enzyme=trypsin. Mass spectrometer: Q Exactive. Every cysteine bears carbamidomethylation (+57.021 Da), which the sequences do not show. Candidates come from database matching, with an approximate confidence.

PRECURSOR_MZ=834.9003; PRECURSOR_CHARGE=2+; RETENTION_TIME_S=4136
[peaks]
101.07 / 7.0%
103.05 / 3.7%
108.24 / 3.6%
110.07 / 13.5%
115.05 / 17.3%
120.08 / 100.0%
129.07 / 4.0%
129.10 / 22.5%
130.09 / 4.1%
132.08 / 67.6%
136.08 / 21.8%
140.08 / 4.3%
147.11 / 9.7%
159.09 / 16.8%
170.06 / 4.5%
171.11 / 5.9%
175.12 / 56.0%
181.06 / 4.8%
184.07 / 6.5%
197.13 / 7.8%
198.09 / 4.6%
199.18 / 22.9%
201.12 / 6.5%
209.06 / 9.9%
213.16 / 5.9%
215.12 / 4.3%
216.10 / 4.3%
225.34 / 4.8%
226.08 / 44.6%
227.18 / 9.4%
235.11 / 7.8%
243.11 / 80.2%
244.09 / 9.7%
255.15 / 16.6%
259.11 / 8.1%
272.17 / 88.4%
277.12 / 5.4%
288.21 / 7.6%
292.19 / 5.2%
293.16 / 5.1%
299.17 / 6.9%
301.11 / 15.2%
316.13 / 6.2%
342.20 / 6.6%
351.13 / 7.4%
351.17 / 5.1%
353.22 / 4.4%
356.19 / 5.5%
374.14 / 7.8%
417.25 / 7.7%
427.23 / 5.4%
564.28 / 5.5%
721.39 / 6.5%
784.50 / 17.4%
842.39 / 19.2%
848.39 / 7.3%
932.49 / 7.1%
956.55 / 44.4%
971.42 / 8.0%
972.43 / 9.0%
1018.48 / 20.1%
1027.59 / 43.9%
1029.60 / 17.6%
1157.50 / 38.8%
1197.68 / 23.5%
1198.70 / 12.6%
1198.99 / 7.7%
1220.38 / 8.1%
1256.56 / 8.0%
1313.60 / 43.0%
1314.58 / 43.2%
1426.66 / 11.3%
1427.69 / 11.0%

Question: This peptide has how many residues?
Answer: It has 13 residues.

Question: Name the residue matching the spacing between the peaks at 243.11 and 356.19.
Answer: A gap of 113.08 fits leucine or isoleucine (L/I), residue mass 113.08.

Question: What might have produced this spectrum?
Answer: NQIGVWEFMYEPR - secure, 99%

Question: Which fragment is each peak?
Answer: 101.07 immonium Q, 120.08 immonium F, 136.08 immonium Y, 159.09 immonium W, 171.11 internal-IG, 175.12 y1, 215.12 a2, 226.08 b2-NH3, 243.11 b2, 255.15 y2-NH3, 259.11 internal-EF-H2O, 272.17 y2, 277.12 internal-EF, 299.17 internal-QIG, 316.13 internal-WE, 356.19 b3, 564.28 y4, 842.39 y6, 971.42 y7, 1157.50 y8, 1256.56 y9, 1313.60 y10, 1426.66 y11

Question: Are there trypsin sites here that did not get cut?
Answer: No site was missed.

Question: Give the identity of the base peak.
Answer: It is immonium F at m/z 120.08: the immonium ion of phenylalanine.

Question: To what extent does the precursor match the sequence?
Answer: By calculation the m/z is 834.8956, which means an error of +5.7 ppm.